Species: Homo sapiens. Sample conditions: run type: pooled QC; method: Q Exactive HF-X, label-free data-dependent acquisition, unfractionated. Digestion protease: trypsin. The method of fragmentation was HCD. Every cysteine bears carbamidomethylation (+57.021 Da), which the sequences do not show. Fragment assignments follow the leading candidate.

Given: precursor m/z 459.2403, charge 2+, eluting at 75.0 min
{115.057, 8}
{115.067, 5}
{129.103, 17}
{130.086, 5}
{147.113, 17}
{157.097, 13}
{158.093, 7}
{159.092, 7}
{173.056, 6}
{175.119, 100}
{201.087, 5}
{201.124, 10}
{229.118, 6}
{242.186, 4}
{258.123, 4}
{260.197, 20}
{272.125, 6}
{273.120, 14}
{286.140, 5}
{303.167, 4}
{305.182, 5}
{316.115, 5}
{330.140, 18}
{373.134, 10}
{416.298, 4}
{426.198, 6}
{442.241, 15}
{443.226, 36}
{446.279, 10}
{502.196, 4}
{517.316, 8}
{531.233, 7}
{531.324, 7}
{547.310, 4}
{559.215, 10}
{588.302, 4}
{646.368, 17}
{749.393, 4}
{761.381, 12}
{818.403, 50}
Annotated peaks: 818.403 y7 | 260.197 y2 | 147.113 y1 | 646.368 y5 | 129.103 a2 | 157.097 b2 | 761.381 y6 | 373.134 int(GDEA) | 446.279 y3 | 517.316 y4 | 159.092 imm. W | 272.125 b3 | 130.086 y1-NH3 | 316.115 int(DEA) | 242.186 y2-H2O | 502.196 int(DEAW)
Putative IDs:
1. VGDEAWIK, 0.99
Modified residues: none | Calculated mass: 916.4654 Da | Precursor error: +0.7 ppm | Intensity explained: 41% | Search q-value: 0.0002 | From protein: Titin (TTN, Q8WZ42) | Position in protein: 21641-21648 | Neutral mass: 916.466 Da